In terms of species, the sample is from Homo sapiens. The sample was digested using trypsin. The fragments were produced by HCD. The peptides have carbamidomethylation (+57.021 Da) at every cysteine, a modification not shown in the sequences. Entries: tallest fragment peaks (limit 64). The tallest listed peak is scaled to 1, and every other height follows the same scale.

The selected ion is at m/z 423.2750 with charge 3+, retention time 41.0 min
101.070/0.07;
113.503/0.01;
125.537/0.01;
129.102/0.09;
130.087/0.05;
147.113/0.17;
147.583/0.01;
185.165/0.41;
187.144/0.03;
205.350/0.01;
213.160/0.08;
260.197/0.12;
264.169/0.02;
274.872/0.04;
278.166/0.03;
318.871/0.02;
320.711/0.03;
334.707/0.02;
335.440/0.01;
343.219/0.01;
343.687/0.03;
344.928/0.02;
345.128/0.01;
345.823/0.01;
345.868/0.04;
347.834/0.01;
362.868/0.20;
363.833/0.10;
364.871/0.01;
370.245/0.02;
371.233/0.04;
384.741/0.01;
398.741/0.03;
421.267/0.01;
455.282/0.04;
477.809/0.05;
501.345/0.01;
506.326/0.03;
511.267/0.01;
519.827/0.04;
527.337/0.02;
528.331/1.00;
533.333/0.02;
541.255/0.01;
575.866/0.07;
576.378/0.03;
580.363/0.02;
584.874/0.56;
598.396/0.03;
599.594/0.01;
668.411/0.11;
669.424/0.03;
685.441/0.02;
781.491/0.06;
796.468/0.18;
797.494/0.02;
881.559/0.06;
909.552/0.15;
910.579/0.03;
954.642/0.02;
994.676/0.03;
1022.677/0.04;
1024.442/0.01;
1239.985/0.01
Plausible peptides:
#1 VITLRSPLQIK [0.99]
Calculated monoisotopic mass: 1266.8024 Da; Error: +0.6 ppm; Intensity explained: 63%; Protein: Intermembrane lipid transfer protein VPS13C (VPS13C, Q709C8); Protein positions: 2538-2548; Order taken from the database: L8-Q9
Interpreted peaks:
| m/z | ion |
|---|---|
| 147.113 | y1 |
| 260.197 | y2 |
| 501.345 | y4 |
| 598.396 | y5 |
| 343.219 | y6²⁺ |
| 421.267 | y7²⁺ |
| 477.809 | y8²⁺ |
| 528.331 | y9²⁺ |
| 584.874 | y10²⁺ |
| 213.160 | b2 |
| 129.102 | y1-H2O |
| 130.087 | y1-NH3 |
| 370.245 | y3-H2O |
| 371.233 | y3-NH3 |
| 334.707 | y6-NH3²⁺ |
| 519.827 | y9-NH3²⁺ |
| 575.866 | y10-H2O²⁺ |
| 185.165 | a2 |
| 101.070 | imm(Q) |